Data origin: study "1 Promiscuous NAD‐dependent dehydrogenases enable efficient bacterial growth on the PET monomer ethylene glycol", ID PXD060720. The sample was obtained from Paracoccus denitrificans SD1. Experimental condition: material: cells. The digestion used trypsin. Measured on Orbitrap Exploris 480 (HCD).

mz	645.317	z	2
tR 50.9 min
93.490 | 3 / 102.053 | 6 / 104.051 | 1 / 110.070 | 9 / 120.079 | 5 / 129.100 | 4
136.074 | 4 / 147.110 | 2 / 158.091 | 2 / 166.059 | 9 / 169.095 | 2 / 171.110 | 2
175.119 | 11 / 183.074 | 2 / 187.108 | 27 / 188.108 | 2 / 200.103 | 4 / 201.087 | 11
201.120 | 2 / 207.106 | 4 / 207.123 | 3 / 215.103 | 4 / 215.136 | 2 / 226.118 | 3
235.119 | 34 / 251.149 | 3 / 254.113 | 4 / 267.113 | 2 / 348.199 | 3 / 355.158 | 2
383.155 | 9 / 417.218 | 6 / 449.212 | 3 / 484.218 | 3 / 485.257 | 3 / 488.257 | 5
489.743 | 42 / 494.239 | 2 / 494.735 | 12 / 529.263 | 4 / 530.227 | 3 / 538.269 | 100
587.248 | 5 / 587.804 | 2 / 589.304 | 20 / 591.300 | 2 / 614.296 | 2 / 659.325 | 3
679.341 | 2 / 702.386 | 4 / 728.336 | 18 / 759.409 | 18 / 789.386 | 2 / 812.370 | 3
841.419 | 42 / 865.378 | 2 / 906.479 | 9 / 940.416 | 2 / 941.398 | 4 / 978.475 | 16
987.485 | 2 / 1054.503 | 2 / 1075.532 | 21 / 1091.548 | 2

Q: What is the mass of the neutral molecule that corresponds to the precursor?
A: In daltons, 1288.619, from (m/z − 1.00728) × 2.

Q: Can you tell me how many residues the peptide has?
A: Peptide length = 10 residues.

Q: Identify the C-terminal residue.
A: Arginine, written R.

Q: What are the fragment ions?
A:
175.119: y_1
614.296: y_4
728.336: y_5
841.419: y_6
978.475: y_7
489.743: y_7^2
1075.532: y_8
538.269: y_8^2
587.804: y_9^2
215.103: b_2
449.212: b_4
158.091: y_1-17
529.263: y_8-18^2
187.108: a_2
207.123: PH-28 internal
235.119: PH internal
251.149: HL internal
494.239: HLNE internal
102.053: Imm-E
110.070: Imm-H
120.079: Imm-F
136.074: Imm-Y

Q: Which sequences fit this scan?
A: DVPHLNEFYR
Confidence: 99%

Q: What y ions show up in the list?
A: y1, y4, y5, y6, y7, y8 and y9.

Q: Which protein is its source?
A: Glyoxalase/bleomycin resistance protein/dioxygenase (Pden_0191, A1AYG3), residues 14 to 23.

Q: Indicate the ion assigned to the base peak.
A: At m/z 538.269 the ion is y_8^2, which denotes the last 8 residues (PHLNEFYR), charge 2+.

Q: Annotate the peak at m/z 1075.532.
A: At m/z 1075.532 the ion is y_8, which denotes the last 8 residues (PHLNEFYR), charge 1+.